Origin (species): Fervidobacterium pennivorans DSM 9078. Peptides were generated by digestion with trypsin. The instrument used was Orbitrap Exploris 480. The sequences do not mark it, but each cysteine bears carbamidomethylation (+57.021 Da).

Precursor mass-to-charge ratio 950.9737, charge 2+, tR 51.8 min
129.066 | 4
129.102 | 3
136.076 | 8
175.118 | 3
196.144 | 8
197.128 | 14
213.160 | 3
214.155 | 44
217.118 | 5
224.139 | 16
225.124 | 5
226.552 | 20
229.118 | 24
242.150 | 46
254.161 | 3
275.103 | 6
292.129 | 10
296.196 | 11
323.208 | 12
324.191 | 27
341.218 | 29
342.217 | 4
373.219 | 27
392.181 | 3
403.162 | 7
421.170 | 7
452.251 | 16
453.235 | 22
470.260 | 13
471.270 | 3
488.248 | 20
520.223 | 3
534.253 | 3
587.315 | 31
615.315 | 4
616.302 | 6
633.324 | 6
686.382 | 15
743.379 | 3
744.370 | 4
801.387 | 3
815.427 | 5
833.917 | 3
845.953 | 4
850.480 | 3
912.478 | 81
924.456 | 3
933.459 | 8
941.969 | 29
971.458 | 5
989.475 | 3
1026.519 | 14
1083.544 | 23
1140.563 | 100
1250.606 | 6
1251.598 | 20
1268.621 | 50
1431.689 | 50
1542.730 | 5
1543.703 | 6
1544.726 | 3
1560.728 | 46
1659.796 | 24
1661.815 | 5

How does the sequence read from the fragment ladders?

The precursor ion (m/z 950.9737, charge 2+) has a neutral mass of 1899.933 Da.

y ladder, read from the C-terminal end, beginning with water plus a proton (19.018):
y2 217.118: +198.100 = a gap, perhaps P + T
y3 373.219: +156.101 = R
y4 488.248: +115.029 = D
y5 587.315: +99.067 = V
y6 686.382: +99.067 = V
y7 815.427: +129.045 = E
y8 912.478: +97.051 = P
y9 1026.519: +114.041 = N
y10 1083.544: +57.025 = G
y11 1140.563: +57.019 = G
y12 1268.621: +128.058 = Q
y13 1431.689: +163.068 = Y
y14 1560.728: +129.039 = E
y15 1659.796: +99.068 = V
From the final y ion to the full peptide (MH+): 241.14 = a gap, perhaps L/I + Q

b ladder, starting at 1.007 for a proton, read from the N-terminus:
b2 242.150: +241.143 = a gap, perhaps L/I + Q
b3 341.218: +99.068 = V
b4 470.260: +129.042 = E
b5 633.324: +163.064 = Y
b? 989.475: +356.151 = a gap (residues unknown)

The steps fix {241.143}VEYQGGNPEVVDR{198.100}, where a mass stands for residues that they leave open.

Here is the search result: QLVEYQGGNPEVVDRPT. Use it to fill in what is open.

QL weighs 241.143, for the gap of 241.143.
PT weighs 198.100, for the gap of 198.100.
Total: 1899.933 Da calculated, 1899.933 Da from the precursor.

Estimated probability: 0.99
What each peak is:
| m/z | ion |
|---|---|
| 136.076 | imm. Y |
| 213.160 | internal LV |
| 214.155 | a2 |
| 217.118 | y2 |
| 224.139 | b2-H2O |
| 225.124 | b2-NH3 |
| 229.118 | internal VE |
| 242.150 | b2 |
| 254.161 | internal RP |
| 292.129 | internal YQ |
| 323.208 | b3-H2O |
| 324.191 | b3-NH3 |
| 341.218 | b3 |
| 373.219 | y3 |
| 392.181 | internal VEY |
| 403.162 | internal EYQ-H2O |
| 421.170 | internal EYQ |
| 452.251 | b4-H2O |
| 453.235 | b4-NH3 |
| 470.260 | b4 |
| 488.248 | y4 |
| 587.315 | y5 |
| 615.315 | b5-H2O |
| 616.302 | b5-NH3 |
| 633.324 | b5 |
| 686.382 | y6 |
| 743.379 | b6-H2O |
| 815.427 | y7 |
| 833.917 | b15-H2O++ |
| 912.478 | y8 |
| 941.969 | precursor-H2O++ |
| 971.458 | b9-H2O |
| 989.475 | b9 |
| 1026.519 | y9 |
| 1083.544 | y10 |
| 1140.563 | y11 |
| 1250.606 | y12-H2O |
| 1251.598 | y12-NH3 |
| 1268.621 | y12 |
| 1431.689 | y13 |
| 1542.730 | y14-H2O |
| 1543.703 | y14-NH3 |
| 1560.728 | y14 |
| 1659.796 | y15 |